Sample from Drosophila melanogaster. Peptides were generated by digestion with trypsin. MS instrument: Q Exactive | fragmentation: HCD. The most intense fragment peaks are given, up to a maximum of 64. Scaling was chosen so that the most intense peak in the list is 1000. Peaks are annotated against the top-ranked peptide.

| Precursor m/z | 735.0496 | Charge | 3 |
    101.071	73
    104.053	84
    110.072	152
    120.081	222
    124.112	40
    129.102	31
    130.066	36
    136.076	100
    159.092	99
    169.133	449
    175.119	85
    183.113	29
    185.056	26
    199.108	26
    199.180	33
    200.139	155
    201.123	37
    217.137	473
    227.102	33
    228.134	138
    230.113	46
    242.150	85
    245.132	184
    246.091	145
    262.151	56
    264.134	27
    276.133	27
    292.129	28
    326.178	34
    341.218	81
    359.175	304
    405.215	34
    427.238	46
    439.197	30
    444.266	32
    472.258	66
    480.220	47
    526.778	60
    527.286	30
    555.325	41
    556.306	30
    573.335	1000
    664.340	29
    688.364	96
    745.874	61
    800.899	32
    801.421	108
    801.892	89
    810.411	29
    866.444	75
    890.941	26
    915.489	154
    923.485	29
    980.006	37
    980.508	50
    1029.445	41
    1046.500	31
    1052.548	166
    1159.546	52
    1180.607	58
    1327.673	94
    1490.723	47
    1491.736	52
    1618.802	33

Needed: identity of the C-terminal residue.
The residue is arginine (R).

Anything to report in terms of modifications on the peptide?
No, there is none to report.

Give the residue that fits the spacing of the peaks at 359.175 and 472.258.
The two peaks differ by 113.083; this matches leucine or isoleucine (L/I), residue mass 113.084.

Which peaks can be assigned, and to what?
| m/z | ion |
|---|---|
| 573.34 | y5 |
| 217.14 | a2 |
| 359.18 | b3 |
| 120.08 | imm F |
| 245.13 | b2 |
| 1052.55 | y9 |
| 200.14 | int(NL-CO) |
| 915.49 | y8 |
| 110.07 | imm H |
| 246.09 | int(MN) |
| 228.13 | int(NL) |
| 136.08 | imm Y |
| 688.36 | y6 |
| 1327.67 | y11 |
| 175.12 | y1 |
| 242.15 | int(LQ) |
| 104.05 | imm M |
| 341.22 | int(NLL) |
| 866.44 | y14^2+ |
| 101.07 | imm Q |
| 472.26 | b4 |
| 745.87 | y12^2+ |
| 526.78 | y9^2+ |
| 1180.61 | y10 |
| 262.15 | y2 |
| 980.51 | y16^2+ 13C |
| 480.22 | int(HNLD) |
| 555.33 | y5-H2O |
| 201.12 | int(IS) |
| 980.01 | y16^2+ |
| 405.22 | int(LQY) |
| 1618.80 | y13 |
| 444.27 | a4 |
| 800.90 | y13-H2O^2+ |
| 556.31 | y5-NH3 |
| 439.20 | int(QYF) |
| 664.34 | y11^2+ |
| 183.11 | int(IS-H2O) |
| 292.13 | int(QY) |
| 276.13 | int(FQ) |
| 264.13 | int(QY-CO) |
| 199.11 | int(PT) |

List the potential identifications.
IMNLLQYFQHNLDPTISR
Posterior probability: 99%

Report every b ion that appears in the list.
b2, b3 and b4.

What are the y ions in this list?
y1, y2, y5, y6, y8, y9, y10, y11, y12, y13, y14 and y16.

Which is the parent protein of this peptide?
Protein argonaute-2 (AGO2, Q9VUQ5), residues 748 to 765; it is shared, with other genes numbering 1.

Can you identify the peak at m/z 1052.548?
Ion: y9. m/z: 1052.548. Corresponds to the last 9 residues (HNLDPTISR), charge 1+.